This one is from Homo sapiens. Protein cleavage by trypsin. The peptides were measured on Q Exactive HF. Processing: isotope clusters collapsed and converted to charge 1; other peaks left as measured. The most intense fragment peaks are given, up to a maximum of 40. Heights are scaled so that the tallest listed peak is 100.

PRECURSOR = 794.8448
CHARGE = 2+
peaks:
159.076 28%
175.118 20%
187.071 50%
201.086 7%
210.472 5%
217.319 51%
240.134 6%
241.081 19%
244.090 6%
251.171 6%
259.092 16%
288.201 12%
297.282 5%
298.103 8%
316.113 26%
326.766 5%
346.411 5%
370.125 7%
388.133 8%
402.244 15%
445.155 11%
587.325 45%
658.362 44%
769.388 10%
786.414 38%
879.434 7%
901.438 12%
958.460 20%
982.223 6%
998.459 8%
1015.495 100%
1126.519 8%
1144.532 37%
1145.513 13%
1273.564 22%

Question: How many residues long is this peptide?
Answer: It contains 15 residues.

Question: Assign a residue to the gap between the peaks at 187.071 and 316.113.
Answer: The residue mass of glutamate (E) is 129.043, which matches the gap of 129.042.

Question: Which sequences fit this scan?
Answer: DAEEEGGDQAGQNIR
Probability correct: 0.99
Competing matches: none

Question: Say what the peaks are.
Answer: 1015.50 y10; 187.07 b2; 587.33 y5; 658.36 y6; 786.41 y7; 1144.53 y11; 159.08 a2; 316.11 b3; 1273.56 y12; 958.46 y9; 175.12 y1; 241.08 int(EE-H2O); 259.09 int(EE); 402.24 y3; 288.20 y2; 901.44 y8; 445.16 b4; 769.39 y7-NH3; 998.46 y10-NH3; 1126.52 y11-H2O; 388.13 int(EEE); 298.10 b3-H2O; 370.13 int(EEE-H2O); 201.09 int(AE); 244.09 int(DQ)

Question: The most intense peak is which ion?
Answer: What appears at m/z 1015.495 is y10, namely the last 10 residues (GGDQAGQNIR), charge 1+.

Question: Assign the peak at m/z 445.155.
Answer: At m/z 445.155 the ion is b4, which denotes the first 4 residues (DAEE), charge 1+.